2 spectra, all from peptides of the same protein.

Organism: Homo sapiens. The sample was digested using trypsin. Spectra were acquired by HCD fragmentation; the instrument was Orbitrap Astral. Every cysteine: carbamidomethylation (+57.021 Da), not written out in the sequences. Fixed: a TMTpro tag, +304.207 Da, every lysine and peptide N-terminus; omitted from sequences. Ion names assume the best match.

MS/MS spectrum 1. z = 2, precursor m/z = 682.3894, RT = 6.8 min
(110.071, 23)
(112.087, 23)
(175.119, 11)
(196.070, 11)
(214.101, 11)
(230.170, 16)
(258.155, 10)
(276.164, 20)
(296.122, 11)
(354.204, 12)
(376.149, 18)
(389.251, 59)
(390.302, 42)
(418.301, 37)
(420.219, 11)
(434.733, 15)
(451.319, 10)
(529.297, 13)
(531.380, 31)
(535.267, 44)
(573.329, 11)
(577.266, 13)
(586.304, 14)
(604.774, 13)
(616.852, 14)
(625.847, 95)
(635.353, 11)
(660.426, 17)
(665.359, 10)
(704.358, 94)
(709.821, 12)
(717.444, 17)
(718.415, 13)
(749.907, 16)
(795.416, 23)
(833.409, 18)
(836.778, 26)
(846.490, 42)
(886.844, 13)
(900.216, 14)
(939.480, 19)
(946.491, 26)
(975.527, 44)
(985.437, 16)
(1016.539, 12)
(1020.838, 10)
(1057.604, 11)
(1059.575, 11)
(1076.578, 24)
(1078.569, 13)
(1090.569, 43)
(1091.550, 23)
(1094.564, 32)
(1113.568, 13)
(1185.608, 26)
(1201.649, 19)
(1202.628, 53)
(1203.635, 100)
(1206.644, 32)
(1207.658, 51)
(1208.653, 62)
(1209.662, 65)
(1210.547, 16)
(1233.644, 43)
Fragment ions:
y3 389.251
y6 704.358
y7 833.409
y8 946.491
b1 418.301
b2 531.380
b3 660.426
b4 717.444
b5 846.490
b6 975.527
b7 1076.578
b8++ 616.852
a1 390.302
immonium R-NH3 112.087
Best match: LLEGEETRL, 99%

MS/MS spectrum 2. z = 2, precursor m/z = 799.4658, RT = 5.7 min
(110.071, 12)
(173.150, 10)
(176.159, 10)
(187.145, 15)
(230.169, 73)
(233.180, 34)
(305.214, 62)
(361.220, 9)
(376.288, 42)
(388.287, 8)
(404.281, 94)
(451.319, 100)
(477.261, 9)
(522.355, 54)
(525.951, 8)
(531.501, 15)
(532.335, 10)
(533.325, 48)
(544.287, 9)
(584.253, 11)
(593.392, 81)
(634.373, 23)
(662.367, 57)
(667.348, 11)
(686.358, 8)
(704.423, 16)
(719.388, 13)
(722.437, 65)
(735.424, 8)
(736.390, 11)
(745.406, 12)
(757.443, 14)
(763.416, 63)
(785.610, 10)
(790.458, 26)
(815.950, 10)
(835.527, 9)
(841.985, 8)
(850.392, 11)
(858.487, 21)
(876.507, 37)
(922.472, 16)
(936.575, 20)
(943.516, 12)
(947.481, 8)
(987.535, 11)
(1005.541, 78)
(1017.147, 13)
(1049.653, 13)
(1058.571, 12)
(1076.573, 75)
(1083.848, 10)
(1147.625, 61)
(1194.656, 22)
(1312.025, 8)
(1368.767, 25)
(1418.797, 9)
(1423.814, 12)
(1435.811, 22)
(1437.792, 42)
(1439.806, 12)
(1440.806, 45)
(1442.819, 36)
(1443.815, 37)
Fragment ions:
y1 451.319
y2 522.355
y3 593.392
y4 722.437
y5 835.527
y6 936.575
y8 1194.656
b1 404.281
b2 533.325
b3 662.367
b4 763.416
b5 876.507
b6 1005.541
b7 1076.573
b8 1147.625
y4-H2O 704.423
b4-H2O 745.406
b5-H2O 858.487
b6-H2O 987.535
b7-H2O 1058.571
a1 376.288
a3 634.373
a4 735.424
precursor-H2O++ 790.458
intact tag 305.214
Best match: VEETIEAAK, 99%

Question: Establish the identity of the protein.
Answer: Neurofilament light polypeptide (NEFL, P07196).

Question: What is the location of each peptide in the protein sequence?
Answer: LLEGEETRL (392-400), VEETIEAAK (454-462).

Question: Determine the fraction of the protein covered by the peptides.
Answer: 18 of 543 residues (3%).